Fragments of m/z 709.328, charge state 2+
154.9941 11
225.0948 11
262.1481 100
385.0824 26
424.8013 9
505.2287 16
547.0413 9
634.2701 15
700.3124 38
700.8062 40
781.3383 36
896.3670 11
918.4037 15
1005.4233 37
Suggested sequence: QNGISHFEAGDSR
Confidence in the match: 99%
Also possible: none close
Elemental formula: C58H88N20O22 | Theoretical neutral mass: 1416.6382 Da | Matched intensity: 85% | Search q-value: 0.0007 | Order not fixed by the main ion series: Q1-I4, A9-D11, S12-R13
Peak identities: 225.0948: b2-H2O | 262.1481: y2 | 505.2287: y5 | 634.2701: y6 | 700.3124: parent-H2O(2+) | 700.8062: parent-NH3(2+) | 781.3383: y7 | 896.3670: b8-NH3 | 918.4037: y8 | 1005.4233: y9

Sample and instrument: The peptides result from digestion with trypsin. These are HCD spectra acquired on Orbitrap Exploris 480.